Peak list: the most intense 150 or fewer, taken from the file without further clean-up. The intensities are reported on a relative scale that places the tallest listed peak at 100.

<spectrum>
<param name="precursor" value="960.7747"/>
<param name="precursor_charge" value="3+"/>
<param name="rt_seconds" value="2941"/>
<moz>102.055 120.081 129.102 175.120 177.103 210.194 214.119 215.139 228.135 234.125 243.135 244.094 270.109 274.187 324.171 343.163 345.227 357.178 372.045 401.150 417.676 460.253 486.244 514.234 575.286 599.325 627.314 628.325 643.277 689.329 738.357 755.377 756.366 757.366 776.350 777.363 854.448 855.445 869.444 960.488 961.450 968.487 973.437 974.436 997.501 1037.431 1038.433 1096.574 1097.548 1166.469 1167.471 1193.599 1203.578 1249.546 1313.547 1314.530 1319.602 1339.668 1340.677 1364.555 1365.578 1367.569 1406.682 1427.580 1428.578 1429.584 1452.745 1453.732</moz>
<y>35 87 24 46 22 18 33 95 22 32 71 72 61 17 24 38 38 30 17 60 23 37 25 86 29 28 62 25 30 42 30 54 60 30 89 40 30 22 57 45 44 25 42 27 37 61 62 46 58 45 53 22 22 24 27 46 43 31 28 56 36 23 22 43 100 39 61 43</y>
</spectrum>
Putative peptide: IEPGDMLLQVNEINFEN[+0.9840]M[+15.9949]SNDDAVR - weak; or IEPGDMLLQVNEIN[+0.9840]FENM[+15.9949]SNDDAVR - weak; or IEPGDMLLQVNEINFENM[+15.9949]SNDDAVR isolated at M+1 - very weak
Protein match: Segment polarity protein dishevelled homolog DVL-3 (DVL3, Q92997); Residues: 293-317
Explained peaks (first sequence): 175.120 y1, 274.187 y2, 345.227 y3, 460.253 y4, 575.286 y5, 689.329 y6, 776.350 y7, 1038.433 y9, 1167.471 y10, 1314.530 y11, 1428.578 y12, 1319.602 y23²⁺, 243.135 b2, 643.277 b6, 756.366 b7, 869.444 b8, 997.501 b9, 1096.574 b10, 1339.668 b12, 1452.745 b13, 738.357 b7-H2O, 1193.599 b11-NH3, 215.139 a2, 214.119 int VN, 228.135 int QV, 244.094 int NE, 270.109 int PGD, 343.163 int VNE, 357.178 int NEI, 401.150 int PGDM, 514.234 int PGDML, 102.055 imm. E, 120.081 imm. F, 757.366 b7 isotope, 1340.677 b12 isotope, 1429.584 y12 isotope

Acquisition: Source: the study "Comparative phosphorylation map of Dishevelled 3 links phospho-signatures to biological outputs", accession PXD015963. The sample was prepared from Homo sapiens. Sample details: strain: HEK293T; material: cells, anti-FLAG immunoprecipitate (DVL3 gel band); genotype: FLAG-DVL3 overexpression; treatment: Aurora A co-expression; extract: TiO2 phosphopeptide enrichment. The proteins had been digested by trypsin. Data were collected with HCD fragmentation on LTQ Orbitrap Elite.